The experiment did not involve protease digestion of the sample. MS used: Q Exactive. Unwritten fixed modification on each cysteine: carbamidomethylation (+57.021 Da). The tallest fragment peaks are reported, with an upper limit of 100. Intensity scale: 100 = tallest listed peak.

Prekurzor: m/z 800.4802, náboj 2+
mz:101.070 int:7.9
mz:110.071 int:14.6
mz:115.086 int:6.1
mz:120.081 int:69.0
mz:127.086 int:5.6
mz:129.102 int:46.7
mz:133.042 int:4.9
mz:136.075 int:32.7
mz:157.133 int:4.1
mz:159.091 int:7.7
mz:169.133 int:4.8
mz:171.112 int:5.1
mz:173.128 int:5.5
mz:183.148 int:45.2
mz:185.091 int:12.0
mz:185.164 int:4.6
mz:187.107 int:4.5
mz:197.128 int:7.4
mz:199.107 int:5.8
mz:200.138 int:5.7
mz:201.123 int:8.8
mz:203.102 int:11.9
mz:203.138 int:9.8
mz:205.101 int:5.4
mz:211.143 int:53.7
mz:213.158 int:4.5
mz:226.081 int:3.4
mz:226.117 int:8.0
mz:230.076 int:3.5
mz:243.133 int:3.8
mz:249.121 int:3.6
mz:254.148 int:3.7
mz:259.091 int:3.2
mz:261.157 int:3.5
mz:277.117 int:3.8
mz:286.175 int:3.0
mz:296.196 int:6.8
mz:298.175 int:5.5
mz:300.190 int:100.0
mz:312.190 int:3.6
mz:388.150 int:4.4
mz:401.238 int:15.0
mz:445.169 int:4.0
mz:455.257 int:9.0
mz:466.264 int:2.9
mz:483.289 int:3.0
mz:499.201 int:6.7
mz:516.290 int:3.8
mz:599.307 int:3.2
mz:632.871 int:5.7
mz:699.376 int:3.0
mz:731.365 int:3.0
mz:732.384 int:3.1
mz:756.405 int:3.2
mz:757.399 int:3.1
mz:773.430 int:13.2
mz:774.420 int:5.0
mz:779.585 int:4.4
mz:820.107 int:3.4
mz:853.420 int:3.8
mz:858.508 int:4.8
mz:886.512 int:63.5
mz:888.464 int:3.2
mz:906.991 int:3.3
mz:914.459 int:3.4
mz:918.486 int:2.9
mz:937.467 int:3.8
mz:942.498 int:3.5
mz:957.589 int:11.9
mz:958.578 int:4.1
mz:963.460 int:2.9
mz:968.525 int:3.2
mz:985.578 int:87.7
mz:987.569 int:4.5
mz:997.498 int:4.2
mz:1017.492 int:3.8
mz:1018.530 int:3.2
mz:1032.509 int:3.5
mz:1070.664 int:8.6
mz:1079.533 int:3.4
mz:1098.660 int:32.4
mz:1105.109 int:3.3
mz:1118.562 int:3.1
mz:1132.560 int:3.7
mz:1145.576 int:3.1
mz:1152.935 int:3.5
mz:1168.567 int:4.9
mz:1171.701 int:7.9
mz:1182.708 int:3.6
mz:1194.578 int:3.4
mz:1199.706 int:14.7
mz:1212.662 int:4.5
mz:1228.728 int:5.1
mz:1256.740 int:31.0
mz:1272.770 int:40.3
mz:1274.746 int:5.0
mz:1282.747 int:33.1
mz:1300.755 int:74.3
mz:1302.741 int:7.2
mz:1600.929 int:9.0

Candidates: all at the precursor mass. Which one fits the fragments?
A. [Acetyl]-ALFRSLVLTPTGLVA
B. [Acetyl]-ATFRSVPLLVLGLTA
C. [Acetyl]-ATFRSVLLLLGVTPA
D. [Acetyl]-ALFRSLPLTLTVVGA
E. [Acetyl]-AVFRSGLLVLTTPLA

E. b and y ion matches: 1 for A, 0 for B, 1 for C, 1 for D and 10 for E.

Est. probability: 0.99
Fragment assignments: 120.081 (Imm-F), 171.112 (GL internal), 183.148 (PL-28 internal), 185.091 (TT-18 internal), 185.164 (LV-28 internal), 199.107 (TP internal), 203.102 (TT internal), 203.138 (y2), 211.143 (PL internal), 213.158 (LV internal), 300.190 (y3), 312.190 (TPL internal), 401.238 (y4), 516.290 (b4), 756.405 (b7-17), 773.430 (b7), 886.512 (b8), 957.589 (a9), 985.578 (b9), 1070.664 (a10), 1098.660 (b10), 1199.706 (b11), 1282.747 (b12-18), 1300.755 (b12)